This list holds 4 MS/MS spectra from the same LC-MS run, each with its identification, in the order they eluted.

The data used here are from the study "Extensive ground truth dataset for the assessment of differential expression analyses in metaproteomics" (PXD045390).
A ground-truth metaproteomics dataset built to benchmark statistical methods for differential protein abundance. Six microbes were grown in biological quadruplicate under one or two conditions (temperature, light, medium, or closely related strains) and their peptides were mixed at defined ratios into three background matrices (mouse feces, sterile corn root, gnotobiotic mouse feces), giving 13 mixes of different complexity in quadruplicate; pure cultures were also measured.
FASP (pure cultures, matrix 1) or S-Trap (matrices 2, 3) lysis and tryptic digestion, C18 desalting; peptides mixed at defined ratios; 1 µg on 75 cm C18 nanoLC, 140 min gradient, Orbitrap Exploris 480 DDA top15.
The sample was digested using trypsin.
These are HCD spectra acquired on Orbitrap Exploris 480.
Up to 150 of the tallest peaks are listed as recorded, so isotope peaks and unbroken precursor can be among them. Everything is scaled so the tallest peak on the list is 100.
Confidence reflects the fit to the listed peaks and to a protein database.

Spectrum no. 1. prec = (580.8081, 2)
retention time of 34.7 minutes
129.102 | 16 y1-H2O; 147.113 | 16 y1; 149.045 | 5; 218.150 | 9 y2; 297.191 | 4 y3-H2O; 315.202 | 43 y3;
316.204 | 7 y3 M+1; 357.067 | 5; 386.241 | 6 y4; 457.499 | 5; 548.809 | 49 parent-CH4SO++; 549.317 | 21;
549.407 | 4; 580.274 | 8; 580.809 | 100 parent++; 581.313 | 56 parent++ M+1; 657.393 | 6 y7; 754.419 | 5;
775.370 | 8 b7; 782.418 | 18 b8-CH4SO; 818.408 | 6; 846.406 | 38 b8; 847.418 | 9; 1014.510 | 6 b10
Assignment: RM(ox)AEIGTAPAK
Probability: 0.99
PTMs: oxidation on M2; Measured neutral mass: 1159.602 Da; Order taken from the database: R1-E4, I5-T7

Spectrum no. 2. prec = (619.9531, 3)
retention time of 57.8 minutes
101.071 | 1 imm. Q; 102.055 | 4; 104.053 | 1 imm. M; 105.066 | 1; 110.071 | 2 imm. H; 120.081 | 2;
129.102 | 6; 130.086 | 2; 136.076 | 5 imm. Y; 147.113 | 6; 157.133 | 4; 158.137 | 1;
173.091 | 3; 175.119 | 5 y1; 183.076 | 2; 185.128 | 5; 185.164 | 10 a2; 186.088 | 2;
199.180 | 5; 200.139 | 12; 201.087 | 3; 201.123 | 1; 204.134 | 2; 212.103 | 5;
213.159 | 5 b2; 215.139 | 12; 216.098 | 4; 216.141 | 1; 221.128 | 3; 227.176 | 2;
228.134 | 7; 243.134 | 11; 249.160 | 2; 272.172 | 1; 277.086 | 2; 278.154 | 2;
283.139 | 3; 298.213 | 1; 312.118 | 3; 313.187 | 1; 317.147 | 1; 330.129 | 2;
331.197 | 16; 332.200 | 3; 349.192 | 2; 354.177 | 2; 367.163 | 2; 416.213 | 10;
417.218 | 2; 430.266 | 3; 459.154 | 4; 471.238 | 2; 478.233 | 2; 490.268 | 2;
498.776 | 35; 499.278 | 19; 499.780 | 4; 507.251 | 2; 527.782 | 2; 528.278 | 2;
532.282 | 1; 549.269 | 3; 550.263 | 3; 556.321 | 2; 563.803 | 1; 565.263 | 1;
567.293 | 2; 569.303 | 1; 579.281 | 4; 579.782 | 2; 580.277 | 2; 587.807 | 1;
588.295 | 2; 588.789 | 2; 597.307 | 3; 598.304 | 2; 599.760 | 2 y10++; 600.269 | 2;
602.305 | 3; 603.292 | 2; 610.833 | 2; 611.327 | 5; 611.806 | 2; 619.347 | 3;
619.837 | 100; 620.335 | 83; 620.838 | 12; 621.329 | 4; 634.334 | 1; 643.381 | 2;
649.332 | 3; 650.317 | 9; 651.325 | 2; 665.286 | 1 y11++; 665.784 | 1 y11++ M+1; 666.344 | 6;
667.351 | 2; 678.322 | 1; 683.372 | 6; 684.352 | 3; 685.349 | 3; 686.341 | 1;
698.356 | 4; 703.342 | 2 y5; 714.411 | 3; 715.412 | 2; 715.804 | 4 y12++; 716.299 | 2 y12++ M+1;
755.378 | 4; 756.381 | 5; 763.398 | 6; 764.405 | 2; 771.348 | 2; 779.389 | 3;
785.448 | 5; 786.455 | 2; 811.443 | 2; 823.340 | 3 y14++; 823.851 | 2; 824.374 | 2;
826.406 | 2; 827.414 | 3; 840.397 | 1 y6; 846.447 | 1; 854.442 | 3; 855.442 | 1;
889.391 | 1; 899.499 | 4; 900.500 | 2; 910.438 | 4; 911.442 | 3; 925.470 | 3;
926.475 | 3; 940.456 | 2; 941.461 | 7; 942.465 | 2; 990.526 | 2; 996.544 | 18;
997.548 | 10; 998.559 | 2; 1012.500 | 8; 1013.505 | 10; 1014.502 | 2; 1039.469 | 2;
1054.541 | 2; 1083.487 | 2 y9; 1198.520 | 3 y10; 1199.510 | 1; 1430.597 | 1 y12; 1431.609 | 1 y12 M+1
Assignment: VLSQTMDGDAHTYTYR
Probability: 0.90
PTMs: none; Measured neutral mass: 1856.837 Da; Order taken from the database: V1-L2, S3-Q4, G8-A10, T12-Y15
Probable co-eluting peptide: EAEM(ox)LTAEAMK [z=2] - 147.113: y1, 201.087: b2, 278.154: y2, 330.129: b3, 349.192: y3, 478.233: y4, 549.269: y5, 650.317: y6, 763.398: y7, 910.438: y8

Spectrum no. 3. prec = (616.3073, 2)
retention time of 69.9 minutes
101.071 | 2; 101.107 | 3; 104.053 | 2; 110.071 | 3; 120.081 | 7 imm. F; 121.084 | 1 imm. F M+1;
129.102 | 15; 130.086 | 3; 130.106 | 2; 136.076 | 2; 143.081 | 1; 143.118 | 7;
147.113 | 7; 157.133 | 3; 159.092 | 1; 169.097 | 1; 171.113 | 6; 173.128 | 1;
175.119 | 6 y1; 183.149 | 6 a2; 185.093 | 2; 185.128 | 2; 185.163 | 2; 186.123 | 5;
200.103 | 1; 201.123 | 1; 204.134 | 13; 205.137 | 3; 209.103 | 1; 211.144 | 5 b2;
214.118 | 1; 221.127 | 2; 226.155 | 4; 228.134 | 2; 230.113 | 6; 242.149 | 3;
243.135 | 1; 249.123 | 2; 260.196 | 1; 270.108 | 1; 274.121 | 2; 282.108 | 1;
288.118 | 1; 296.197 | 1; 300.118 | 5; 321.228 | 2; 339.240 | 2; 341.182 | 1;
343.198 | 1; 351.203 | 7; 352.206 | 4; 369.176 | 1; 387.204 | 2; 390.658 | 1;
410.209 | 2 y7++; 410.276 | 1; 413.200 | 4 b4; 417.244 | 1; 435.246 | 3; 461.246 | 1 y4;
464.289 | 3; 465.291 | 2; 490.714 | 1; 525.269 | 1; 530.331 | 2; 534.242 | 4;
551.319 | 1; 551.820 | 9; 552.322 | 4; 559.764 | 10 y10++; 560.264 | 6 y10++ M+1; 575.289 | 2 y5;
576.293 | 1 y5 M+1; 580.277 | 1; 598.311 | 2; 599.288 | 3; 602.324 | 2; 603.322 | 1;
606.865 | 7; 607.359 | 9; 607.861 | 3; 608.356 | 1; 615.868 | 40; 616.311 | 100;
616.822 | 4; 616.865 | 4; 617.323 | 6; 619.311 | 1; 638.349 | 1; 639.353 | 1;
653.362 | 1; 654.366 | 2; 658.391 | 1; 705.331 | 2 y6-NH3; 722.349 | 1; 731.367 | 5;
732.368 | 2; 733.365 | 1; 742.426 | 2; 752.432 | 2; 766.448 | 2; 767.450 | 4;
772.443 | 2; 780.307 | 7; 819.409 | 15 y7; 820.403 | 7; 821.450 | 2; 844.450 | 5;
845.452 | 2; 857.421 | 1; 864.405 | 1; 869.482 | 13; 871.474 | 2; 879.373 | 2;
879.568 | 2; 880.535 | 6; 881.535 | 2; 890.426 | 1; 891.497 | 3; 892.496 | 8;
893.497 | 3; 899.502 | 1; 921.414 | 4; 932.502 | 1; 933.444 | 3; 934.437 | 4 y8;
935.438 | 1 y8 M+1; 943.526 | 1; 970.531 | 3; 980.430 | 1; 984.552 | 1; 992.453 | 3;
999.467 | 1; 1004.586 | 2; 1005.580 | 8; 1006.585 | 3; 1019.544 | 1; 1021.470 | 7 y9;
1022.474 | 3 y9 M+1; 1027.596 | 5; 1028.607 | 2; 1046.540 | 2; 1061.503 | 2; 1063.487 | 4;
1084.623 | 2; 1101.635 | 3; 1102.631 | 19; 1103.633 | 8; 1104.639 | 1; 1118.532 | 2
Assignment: LPSDPFNATNR
Probability: 0.99
PTMs: none; Measured neutral mass: 1230.600 Da; Order taken from the database: P5-F6, A8-N10
Probable co-eluting peptide: KPLANEILFGK [z=2] - 147.113: y1, 204.134: y2, 226.155: b2, 339.240: b3, 351.203: y3, 410.276: b4, 464.289: y4, 653.362: b6, 766.448: b7, 891.497: y8, 1101.635: y10

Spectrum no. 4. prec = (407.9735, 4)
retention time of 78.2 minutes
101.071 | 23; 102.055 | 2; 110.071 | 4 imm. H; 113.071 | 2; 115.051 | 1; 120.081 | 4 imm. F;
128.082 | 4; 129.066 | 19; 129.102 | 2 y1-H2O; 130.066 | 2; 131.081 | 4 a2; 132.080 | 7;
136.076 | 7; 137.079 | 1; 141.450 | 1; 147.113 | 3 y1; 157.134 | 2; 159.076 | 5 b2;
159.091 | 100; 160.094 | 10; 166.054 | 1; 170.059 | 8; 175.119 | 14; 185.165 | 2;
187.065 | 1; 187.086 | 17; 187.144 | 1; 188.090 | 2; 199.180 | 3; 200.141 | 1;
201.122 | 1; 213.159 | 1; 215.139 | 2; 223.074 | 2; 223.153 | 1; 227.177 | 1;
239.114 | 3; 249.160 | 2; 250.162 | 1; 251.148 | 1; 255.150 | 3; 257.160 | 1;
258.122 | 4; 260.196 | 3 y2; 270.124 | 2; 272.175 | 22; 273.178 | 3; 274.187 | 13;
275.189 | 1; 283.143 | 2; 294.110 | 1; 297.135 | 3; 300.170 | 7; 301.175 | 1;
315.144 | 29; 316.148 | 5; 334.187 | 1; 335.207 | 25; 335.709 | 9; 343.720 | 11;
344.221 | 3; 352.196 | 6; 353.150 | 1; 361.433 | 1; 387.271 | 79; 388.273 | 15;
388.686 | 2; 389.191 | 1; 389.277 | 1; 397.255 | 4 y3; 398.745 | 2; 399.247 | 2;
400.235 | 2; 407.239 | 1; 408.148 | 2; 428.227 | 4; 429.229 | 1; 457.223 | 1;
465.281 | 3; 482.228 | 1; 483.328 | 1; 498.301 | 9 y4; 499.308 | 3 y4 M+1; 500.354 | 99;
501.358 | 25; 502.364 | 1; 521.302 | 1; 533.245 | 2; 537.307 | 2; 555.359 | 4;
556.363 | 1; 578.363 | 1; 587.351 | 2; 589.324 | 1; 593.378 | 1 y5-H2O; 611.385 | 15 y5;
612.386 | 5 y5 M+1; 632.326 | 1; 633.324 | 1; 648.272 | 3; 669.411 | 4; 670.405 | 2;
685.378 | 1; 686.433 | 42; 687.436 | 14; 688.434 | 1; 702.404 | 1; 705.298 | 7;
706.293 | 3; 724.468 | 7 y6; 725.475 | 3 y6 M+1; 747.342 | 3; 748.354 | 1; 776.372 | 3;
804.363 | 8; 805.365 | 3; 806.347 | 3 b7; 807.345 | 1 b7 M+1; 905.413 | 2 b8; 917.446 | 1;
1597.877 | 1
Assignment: TGDDRFNVLLTHIK
Probability: 0.90
PTMs: none; Measured neutral mass: 1627.865 Da; Order taken from the database: T1-G2, D3-N7
Probable co-eluting peptide: GAWIIVR [z=2] - 129.066: b2, 175.119: y1, 274.187: y2, 315.144: b3, 387.271: y3, 428.227: b4, 500.354: y4, 686.433: y5